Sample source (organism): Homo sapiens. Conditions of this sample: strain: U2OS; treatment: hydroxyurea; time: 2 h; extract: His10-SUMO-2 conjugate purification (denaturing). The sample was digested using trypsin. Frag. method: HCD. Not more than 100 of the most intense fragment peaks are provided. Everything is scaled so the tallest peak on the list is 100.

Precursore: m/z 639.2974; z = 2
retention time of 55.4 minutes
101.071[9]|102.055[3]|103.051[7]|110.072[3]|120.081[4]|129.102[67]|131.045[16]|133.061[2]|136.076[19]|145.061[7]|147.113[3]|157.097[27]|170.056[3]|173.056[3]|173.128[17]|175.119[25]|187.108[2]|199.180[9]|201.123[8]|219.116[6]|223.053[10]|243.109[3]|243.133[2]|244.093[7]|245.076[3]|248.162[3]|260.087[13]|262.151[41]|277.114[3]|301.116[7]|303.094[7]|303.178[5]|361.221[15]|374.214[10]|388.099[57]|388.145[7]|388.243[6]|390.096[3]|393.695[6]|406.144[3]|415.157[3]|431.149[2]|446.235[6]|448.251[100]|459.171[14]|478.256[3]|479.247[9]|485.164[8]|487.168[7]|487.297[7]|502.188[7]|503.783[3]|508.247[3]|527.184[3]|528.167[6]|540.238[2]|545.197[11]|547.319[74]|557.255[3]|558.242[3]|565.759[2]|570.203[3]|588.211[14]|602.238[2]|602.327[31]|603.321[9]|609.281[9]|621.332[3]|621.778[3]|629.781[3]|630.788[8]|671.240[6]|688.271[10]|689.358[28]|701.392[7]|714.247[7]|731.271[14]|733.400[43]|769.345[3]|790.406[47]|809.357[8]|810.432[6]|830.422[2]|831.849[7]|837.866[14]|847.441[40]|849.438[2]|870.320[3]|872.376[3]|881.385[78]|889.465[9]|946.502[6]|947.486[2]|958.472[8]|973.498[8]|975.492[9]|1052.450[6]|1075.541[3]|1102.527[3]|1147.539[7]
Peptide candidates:
1. (carb)-SGDQNWVSVSR | very high, 99%
PTMs: carbamylation on the N-terminus | Error: +0.5 ppm | Intensity explained: 40% | Source protein: Bromodomain-containing protein 8 (BRD8, Q9H0E9) | Protein's organism: Homo sapiens | Stretches of unproven order: G2-D3
Assignments: 101.071 is immonium Q, 103.051 is a1, 131.045 is b1, 170.056 is b2-18, 175.119 is y1, 262.151 is y2, 301.116 is internal GDQ, 303.094 is b3, 361.221 is y3, 415.157 is internal GDQN, 431.149 is b4, 448.251 is y4, 479.247 is y8-18^2, 527.184 is b5-18, 528.167 is b5-17, 545.197 is b5, 547.319 is y5, 565.759 is y10-17^2, 630.788 is precursor-17^2, 714.247 is b6-17, 731.271 is b6, 733.400 is y6, 830.422 is y7-17, 847.441 is y7, 958.472 is y8-17, 975.492 is y8, 1147.539 is y10